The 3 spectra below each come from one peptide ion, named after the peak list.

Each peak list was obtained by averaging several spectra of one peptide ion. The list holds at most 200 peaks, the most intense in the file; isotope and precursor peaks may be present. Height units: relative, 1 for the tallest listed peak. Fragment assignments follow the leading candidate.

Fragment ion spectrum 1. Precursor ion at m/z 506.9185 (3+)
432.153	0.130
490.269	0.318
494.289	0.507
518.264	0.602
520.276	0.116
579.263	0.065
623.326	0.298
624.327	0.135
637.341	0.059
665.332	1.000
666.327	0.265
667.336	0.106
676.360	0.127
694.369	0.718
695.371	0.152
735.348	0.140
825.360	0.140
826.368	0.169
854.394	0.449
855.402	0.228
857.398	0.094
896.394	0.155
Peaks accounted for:
y4	494.289
y5 +E	623.326
y6 +A	694.369
y7 +C[+57.0215]	854.394
b4	518.264
b5 +F	665.332
b6 +C[+57.0215]	825.360
b7 +A	896.394
y6-H2O	676.360
a4	490.269
a5	637.341
int. C[+57.0215]AEA	432.153
y5+i	624.327
b5+i	666.327
b5+2i	667.336
y6+i	695.371
y7+i	855.402
Suggested sequence: DRFVFC[+57.0215]AEAIYK
Confidence: probable
Modified residues: carbamidomethylation on C6
Molecular formula: C70H103N17O19S
Bond coverage: 5 of 11
Species: Zea mays

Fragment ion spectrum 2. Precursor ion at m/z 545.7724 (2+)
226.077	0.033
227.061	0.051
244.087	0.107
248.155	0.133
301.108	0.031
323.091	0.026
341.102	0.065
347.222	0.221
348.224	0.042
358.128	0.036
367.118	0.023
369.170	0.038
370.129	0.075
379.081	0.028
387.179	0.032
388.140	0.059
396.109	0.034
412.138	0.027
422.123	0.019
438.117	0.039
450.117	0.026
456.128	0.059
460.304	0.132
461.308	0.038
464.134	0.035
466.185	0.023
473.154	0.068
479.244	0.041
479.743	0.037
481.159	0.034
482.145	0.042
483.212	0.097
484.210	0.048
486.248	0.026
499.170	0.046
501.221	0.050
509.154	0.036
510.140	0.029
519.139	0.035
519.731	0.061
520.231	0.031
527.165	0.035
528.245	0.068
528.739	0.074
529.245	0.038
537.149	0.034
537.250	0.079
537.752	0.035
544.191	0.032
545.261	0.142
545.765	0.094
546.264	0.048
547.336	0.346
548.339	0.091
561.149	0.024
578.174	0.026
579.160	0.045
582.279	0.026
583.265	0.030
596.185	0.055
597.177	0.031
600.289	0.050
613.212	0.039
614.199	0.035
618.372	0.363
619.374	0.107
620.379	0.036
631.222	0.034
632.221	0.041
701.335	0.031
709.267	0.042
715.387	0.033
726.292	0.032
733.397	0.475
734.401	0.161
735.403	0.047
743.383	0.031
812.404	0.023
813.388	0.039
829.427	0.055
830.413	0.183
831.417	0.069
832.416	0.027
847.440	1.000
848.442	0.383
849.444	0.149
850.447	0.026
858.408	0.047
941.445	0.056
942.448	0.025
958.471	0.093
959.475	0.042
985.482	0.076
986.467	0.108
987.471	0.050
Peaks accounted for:
y2 +TK	248.155
y3 +V	347.222
y4 +I	460.304
y6 +AS	618.372
y7 +D	733.397
y8 +N	847.440
b2 +DQ	244.087
b3 +N	358.128
b4 +D	473.154
b6 +AS	631.222
y7-H2O	715.387
y8-H2O	829.427
y8-NH3	830.413
y9-NH3	958.471
y9-H2O²⁺	479.244
b2-H2O	226.077
b2-NH3	227.061
b3-NH3	341.102
b4-NH3	456.128
b5-NH3	527.165
b6-H2O	613.212
b6-NH3	614.199
b7-H2O	726.292
precursor-NH3²⁺	537.250
precursor²⁺	545.765
int. NDA	301.108
int. DASI	387.179
int. NDAS	388.140
y3+i	348.224
y4+i	461.308
y9-H2O²⁺+i	479.743
precursor-NH3²⁺+i	537.752
precursor²⁺+i	546.264
y6+i	619.374
y6+2i	620.379
y7+i	734.401
y7+2i	735.403
y8-NH3+i	831.417
y8-NH3+2i	832.416
y8+i	848.442
y8+2i	849.444
y8+3i	850.447
y9-NH3+i	959.475
Suggested sequence: DQNDASIVTK
Confidence: secure
Modified residues: none
Molecular formula: C44H75N13O19
Bond coverage: 6 of 9

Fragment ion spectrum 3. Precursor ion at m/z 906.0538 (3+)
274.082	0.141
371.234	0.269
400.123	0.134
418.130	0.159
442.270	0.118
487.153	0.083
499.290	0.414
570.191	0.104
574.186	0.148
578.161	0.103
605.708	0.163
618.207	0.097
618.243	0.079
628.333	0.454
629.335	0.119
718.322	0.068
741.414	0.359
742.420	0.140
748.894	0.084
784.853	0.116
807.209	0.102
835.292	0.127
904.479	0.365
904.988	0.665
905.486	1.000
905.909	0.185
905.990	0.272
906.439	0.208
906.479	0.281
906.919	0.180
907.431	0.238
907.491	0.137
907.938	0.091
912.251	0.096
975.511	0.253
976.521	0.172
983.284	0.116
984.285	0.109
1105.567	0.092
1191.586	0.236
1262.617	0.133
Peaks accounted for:
y3 +PVR	371.234
y4 +A	442.270
y5 +G	499.290
y6 +E	628.333
y7 +L	741.414
y9 +AY	975.511
y11 +SE	1191.586
y12 +A	1262.617
b2 +[+42.0106]-AC[+57.0215]	274.082
b4 +SG	418.130
b5 +C[+57.0215]	578.161
b4-H2O	400.123
b7-H2O	807.209
y6+i	629.335
y7+i	742.420
y9+i	976.521
Suggested sequence: [+42.0106]-AC[+57.0215]SGC[+57.0215]SC[+57.0215]EAAVGAMASEAYLEGAPVR
Confidence: probable
Modified residues: acetylation on the N-terminus, carbamidomethylation on C2, carbamidomethylation on C5 and carbamidomethylation on C7
Molecular formula: C109H174N32O41S4
Bond coverage: 11 of 25
Species: Zea mays

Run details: Sampled organism(s): Zea mays. Fragmentation was done with CID.